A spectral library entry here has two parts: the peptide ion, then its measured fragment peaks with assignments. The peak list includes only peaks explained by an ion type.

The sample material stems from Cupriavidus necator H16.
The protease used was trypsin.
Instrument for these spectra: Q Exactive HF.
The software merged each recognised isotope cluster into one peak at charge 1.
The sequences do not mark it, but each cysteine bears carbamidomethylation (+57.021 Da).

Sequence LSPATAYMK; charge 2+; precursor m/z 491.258
Peak: 129.103 / 100 <y1-18>
Peak: 130.087 / 43 <y1-17>
Peak: 136.076 / 47 <immonium Y>
Peak: 147.113 / 82 <y1>
Peak: 173.129 / 75 <a2>
Peak: 201.124 / 38 <b2>
Peak: 270.143 / 18 <int PAT>
Peak: 336.153 / 18 <int TAY>
Peak: 441.215 / 19 <y3>
Peak: 512.248 / 18 <y4>
Peak: 613.305 / 21 <y5>
Peak: 684.341 / 28 <y6>
Peak: 781.390 / 54 <y7>
Match probability: 99%